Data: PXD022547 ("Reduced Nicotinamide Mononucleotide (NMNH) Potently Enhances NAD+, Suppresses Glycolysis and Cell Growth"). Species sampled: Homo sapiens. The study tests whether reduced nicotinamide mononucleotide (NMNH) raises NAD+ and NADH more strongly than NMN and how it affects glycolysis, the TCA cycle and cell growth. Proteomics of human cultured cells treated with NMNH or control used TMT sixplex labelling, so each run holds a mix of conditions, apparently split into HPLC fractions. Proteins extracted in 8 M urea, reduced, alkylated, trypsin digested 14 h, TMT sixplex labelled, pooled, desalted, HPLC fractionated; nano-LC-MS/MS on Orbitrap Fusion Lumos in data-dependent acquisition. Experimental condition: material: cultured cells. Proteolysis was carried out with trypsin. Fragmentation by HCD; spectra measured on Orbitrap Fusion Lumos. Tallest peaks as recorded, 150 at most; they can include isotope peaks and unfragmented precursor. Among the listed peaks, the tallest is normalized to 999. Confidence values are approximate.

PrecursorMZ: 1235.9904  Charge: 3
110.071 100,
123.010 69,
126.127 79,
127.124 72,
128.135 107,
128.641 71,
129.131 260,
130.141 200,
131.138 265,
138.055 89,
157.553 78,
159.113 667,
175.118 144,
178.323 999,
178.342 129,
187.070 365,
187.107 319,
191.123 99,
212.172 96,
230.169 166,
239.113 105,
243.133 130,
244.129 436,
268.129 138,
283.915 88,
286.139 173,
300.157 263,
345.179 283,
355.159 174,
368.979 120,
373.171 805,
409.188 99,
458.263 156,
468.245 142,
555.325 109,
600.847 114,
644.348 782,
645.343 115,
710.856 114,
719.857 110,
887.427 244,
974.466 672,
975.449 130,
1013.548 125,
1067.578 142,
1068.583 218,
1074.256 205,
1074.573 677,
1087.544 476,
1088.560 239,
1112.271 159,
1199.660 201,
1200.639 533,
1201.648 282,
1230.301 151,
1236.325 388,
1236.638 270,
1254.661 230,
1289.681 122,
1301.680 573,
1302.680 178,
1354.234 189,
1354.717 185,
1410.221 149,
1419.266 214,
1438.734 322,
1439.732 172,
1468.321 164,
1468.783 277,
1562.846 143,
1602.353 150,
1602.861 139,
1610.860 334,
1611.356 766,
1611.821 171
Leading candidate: SVGELPSTVESLQK(tmt)VQEQVHTLLSQDQAQAAR
P(correct): 90%
Next best: none
Formula: C155[13C]4H266N45[15N]O55 | Monoisotopic mass: 3704.9536 Da | Mass error: -1.1 ppm | Species: Homo sapiens | Observed mass: 3704.949 Da | Order not fixed by the main ion series: S1-V2, P6-E10, S11-V19, Q25-D26, Q27-A31
Ion assignments:
373.171	b4
644.348	y6
1611.356	y27^2+ M+1
974.466	y9
159.113	a2
1301.680	y12
1200.639	y11
1087.544	y10
244.129	b3
187.070	internal GE
1610.860	y27^2+
1438.734	y13
187.107	b2
345.179	a4
1201.648	y11 M+1
131.138	reporter ion
300.157	internal GEL
129.131	reporter ion
887.427	y8
130.141	reporter ion
1354.234	y22^2+
1302.680	y12 M+1
355.159	b4-H2O
286.139	internal VGE
1439.732	y13 M+1
230.169	tag ion
1230.301	p-NH3^3+
1602.353	y27-NH3^2+
175.118	y1
468.245	b5-H2O
1602.861	y27-NH3^2+ M+1
268.129	internal VGE-H2O
243.133	internal EL
710.856	y13-H2O^2+
128.135	reporter ion
239.113	internal HT
110.071	imm H
126.127	reporter ion
127.124	reporter ion